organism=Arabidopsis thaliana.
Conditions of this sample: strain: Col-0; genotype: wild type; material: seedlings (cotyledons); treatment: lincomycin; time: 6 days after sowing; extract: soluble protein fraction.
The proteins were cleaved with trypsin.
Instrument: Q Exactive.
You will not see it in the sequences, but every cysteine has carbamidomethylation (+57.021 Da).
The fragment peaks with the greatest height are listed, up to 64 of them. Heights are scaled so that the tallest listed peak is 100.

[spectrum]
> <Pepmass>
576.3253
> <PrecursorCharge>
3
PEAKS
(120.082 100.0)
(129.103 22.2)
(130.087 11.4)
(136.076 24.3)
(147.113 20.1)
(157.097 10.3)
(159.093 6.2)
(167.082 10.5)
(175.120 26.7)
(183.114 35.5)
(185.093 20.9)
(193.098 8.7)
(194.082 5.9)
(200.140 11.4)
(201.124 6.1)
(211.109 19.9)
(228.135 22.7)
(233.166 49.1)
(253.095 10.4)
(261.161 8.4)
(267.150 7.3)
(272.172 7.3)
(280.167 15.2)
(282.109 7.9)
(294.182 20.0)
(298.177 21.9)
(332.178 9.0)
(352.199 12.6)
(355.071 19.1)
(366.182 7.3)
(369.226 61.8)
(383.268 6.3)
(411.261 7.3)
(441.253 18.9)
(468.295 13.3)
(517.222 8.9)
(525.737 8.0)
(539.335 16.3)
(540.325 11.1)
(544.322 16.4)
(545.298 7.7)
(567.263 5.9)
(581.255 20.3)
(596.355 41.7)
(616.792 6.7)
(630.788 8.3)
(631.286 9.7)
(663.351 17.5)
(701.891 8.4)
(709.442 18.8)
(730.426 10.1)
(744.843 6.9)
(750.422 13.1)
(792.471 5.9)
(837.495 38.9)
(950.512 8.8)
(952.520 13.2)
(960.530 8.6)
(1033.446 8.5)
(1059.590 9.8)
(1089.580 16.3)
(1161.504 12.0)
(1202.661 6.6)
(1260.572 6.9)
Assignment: LNPSILHDPSLVFFK (confidence 0.99)
Mods: none; Calculated monoisotopic mass: 1725.9454 Da; Precursor error: +5.0 ppm; Explained intensity: 42%; Backbone bonds with an ion: 10 of 14; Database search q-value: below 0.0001; Precursor neutral mass: 1725.954 Da; Order taken from the database: L1-N2, S4-I5, P9-L11
Fragment matches: 120.082 [imm(F)], 837.495 [y7+], 228.135 [b2+], 129.103 [y1-H2O+], 298.177 [internal PSI], 147.113 [y1+], 294.182 [y2+], 211.109 [b2-NH3+], 441.253 [y3+], 663.351 [internal PSILHD], 1089.580 [y9+], 280.167 [internal PSI-H2O], 952.520 [y8+], 750.422 [y13++], 200.140 [a2+], 130.087 [y1-NH3+], 540.325 [y4+], 701.891 [y12++], 545.298 [y9++], 366.182 [internal LHD], 411.261 [internal PSIL], 1202.661 [y10+]